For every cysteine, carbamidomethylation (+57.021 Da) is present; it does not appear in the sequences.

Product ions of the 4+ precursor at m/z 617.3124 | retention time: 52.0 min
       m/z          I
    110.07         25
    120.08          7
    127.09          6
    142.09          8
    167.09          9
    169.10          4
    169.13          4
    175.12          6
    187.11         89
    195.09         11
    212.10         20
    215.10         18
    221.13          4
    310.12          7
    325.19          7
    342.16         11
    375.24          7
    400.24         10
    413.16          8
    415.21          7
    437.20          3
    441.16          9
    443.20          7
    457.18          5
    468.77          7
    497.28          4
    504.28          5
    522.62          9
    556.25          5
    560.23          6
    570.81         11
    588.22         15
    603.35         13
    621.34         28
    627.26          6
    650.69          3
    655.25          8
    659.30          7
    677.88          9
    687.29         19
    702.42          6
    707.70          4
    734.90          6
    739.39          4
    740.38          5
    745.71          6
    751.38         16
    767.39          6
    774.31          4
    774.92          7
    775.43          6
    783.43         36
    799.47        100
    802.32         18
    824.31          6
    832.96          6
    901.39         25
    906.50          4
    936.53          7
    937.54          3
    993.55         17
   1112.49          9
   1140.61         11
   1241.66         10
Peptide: DVMDGHFVPNITFGHPVVESLR (prob. 99%)
Mods: none
Elemental formula: C111H168N30O32S
Precursor error: +1.8 ppm
Share of listed intensity explained: 82%
Bonds covered: 17 of 21
Neutral mass: 2465.220 Da
Order not shown by the fragments: D1-V2, D4-H6, S20-L21
What each peak is: 799.47 (y7) | 187.11 (a2) | 783.43 (y14^2) | 621.34 (y11^2) | 901.39 (b8) | 110.07 (H immonium) | 212.10 (int PN) | 802.32 (b7) | 215.10 (b2) | 993.55 (y9) | 751.38 (y20^3) | 603.35 (y5) | 570.81 (y10^2) | 342.16 (int GHF) | 195.09 (int GH) | 1140.61 (y10) | 1241.66 (y11) | 400.24 (y7^2) | 677.88 (y12^2) | 167.09 (int GH-CO) | 441.16 (int MDGH) | 1112.49 (b10) | 522.62 (y14^3) | 655.25 (b6) | 120.08 (F immonium) | 443.20 (int TFGH) | 325.19 (int PNI) | 936.53 (y8) | 468.77 (y8^2) | 310.12 (int DGH) | 375.24 (y3) | 774.92 (y14-NH3^2) | 702.42 (y6) | 832.96 (y15^2) | 175.12 (y1) | 734.90 (y13^2) | 627.26 (a6) | 457.18 (int DGHF) | 504.28 (y4) | 906.50 (y16^2) | 497.28 (y9^2) | 707.70 (y19^3)

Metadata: Sample organism: Homo sapiens. Fragmentation: HCD.